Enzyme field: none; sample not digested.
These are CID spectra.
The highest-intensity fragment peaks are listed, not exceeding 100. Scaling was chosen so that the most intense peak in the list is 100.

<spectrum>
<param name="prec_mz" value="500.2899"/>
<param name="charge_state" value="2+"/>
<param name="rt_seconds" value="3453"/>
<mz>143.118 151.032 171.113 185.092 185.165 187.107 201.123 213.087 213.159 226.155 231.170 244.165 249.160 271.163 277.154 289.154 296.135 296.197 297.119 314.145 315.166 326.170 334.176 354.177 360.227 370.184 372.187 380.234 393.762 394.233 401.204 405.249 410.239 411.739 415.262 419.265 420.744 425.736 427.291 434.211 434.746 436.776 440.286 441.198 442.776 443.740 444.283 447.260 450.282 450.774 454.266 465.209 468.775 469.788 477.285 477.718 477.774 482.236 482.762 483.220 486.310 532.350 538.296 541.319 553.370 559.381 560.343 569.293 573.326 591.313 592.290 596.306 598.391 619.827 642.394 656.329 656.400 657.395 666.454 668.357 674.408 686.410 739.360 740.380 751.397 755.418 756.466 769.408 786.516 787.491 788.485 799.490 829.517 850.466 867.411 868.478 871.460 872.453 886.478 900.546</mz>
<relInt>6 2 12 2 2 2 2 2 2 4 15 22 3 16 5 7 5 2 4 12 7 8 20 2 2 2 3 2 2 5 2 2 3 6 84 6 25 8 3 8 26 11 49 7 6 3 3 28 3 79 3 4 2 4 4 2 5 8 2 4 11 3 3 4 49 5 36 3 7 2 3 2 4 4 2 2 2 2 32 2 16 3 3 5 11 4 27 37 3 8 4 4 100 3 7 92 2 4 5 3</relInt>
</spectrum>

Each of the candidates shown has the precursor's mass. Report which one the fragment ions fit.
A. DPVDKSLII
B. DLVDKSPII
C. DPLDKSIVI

The answer is C.

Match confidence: 99%
Annotated peaks: 185.092 is a2 | 213.087 is b2 | 213.159 is y2-H2O | 231.170 is y2 | 326.170 is b3 | 425.736 is b8-H2O(2+) | 434.746 is b8(2+) | 441.198 is b4 | 442.776 is y8(2+) | 454.266 is PLDK internal | 559.381 is y5 | 569.293 is b5 | 656.329 is b6 | 656.400 is y6-H2O | 674.408 is y6 | 751.397 is b7-H2O | 769.408 is b7 | 787.491 is y7 | 850.466 is b8-H2O | 868.478 is b8
Probably co-isolated: AVYLLPVPK, charge 2, m/z 500.32; its peaks: 171.113 is b2 | 244.165 is y2 | 334.176 is b3 | 440.286 is y4 | 447.260 is b4 | 553.370 is y5 | 560.343 is b5 | 657.395 is b6 | 666.454 is y6 | 756.466 is b7 | 829.517 is y7